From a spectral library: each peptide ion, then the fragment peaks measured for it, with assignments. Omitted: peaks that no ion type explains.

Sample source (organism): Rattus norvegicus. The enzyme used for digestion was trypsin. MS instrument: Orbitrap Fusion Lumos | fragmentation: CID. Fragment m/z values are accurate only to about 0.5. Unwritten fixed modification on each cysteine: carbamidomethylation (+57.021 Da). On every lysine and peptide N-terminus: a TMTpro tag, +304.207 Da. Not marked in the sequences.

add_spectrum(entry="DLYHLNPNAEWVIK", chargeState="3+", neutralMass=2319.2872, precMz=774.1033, peaks=[
    (451.32, 329, "y1"),
    (564.36, 312, "y2"),
    (849.52, 150, "y4"),
    (879.22, 999, "b12^2+"),
    (1049.71, 170, "y6"),
    (1060.56, 153, "b6")
])
ID confidence: 0.99

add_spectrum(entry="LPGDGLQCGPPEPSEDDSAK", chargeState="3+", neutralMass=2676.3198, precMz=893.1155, peaks=[
    (418.30, 624, "b1"),
    (419.25, 106, "b1 M+1"),
    (451.31, 481, "y1"),
    (576.99, 955, "y8^2+"),
    (609.33, 118, "y3"),
    (738.59, 999, "y11^2+"),
    (763.63, 104, "b12^2+"),
    (767.09, 514, "y12^2+"),
    (839.49, 185, "y5"),
    (847.14, 521, "y13^2+"),
    (857.45, 288, "b6"),
    (911.15, 131, "y14^2+ or b15-18^2+"),
    (985.53, 321, "b7"),
    (986.57, 229, "b7 M+1"),
    (1130.79, 575, "y19^2+"),
    (1145.62, 250, "b8"),
    (1146.65, 179, "b8 M+1"),
    (1152.56, 561, "y8"),
    (1153.52, 395, "y8 M+1"),
    (1202.62, 488, "b9"),
    (1203.61, 355, "b9 M+1"),
    (1525.78, 247, "b12"),
    (1526.75, 231, "b12 M+1")
])
ID confidence: 0.99

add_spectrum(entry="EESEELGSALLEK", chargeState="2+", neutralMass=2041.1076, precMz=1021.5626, peaks=[
    (434.25, 118, "b1"),
    (451.35, 503, "y1"),
    (563.27, 251, "b2"),
    (580.37, 432, "y2"),
    (693.42, 536, "y3"),
    (779.36, 289, "b4"),
    (806.46, 525, "y4"),
    (807.36, 117, "y4 M+1"),
    (877.50, 280, "y5"),
    (880.36, 107, "a5"),
    (908.39, 999, "b5"),
    (909.44, 115, "b5 M+1"),
    (964.61, 220, "y6"),
    (1003.51, 676, "b6-18"),
    (1012.56, 365, "p-18^2+"),
    (1078.57, 244, "b7"),
    (1134.67, 400, "y8"),
    (1135.59, 113, "y8 M+1"),
    (1147.60, 131, "b8-18"),
    (1165.56, 243, "b8"),
    (1218.61, 302, "b9-18"),
    (1236.57, 347, "b9"),
    (1263.76, 223, "y9"),
    (1349.68, 579, "b10"),
    (1392.76, 116, "y10"),
    (1462.72, 347, "b11"),
    (1479.75, 218, "y11"),
    (1591.84, 466, "b12"),
    (1608.84, 189, "y12")
])
ID confidence: 0.99